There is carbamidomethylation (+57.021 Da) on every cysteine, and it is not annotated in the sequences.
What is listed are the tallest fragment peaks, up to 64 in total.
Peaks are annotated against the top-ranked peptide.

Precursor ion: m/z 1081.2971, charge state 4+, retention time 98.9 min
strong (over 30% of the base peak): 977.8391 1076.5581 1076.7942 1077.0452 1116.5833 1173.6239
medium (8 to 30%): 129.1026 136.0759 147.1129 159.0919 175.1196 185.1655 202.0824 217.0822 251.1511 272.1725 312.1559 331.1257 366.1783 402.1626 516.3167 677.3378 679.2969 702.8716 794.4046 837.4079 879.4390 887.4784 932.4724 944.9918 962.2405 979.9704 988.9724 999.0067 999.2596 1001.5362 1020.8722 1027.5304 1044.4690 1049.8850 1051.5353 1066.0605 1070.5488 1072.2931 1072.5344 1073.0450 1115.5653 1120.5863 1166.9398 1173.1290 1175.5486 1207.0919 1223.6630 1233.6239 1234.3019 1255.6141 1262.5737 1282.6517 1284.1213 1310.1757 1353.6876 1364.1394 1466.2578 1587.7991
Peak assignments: 175.1196 (y(1)); 217.0822 (b(2)); 312.1559 (b(3)-H2O); 516.3167 (y(4)); 887.4784 (y(15)^2+); 944.9918 (y(16)^2+); 977.8391 (y(26)^3+); 979.9704 (b(18)-H2O^2+); 988.9724 (b(18)^2+); 1001.5362 (y(17)^2+); 1066.0605 (y(18)^2+); 1076.5581 (p-H2O^4+); 1076.7942 (p-NH3^4+); 1077.0452 (p-NH3^4+ M+1); 1116.5833 (y(19)^2+); 1120.5863 (y(30)^3+); 1173.1290 (y(20)^2+); 1173.6239 (y(20)^2+ M+1); 1175.5486 (b(10)); 1262.5737 (b(11)); 1466.2578 (y(26)^2+)
Possible identities:
1. ESIFFNSHNVSKPESSSVLTELDKIEGVFERPSDEVIR at M+1 (prob. 90%)
Monoisotopic mass: 4320.1550 Da
Bond coverage: 13 of 37
Species: Homo sapiens
Observed mass: 4321.159 Da (M+1 peak)
Order not shown by the fragments: E1-S2, I3-H8, N9-V10, P13-V18, K24-D34, E35-I37

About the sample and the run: The sample was obtained from Homo sapiens. Experimental condition: material: kidney tissue; method: LC-MS/MS, Q Exactive HF. The digest was prepared with trypsin. The data were collected using HCD fragmentation.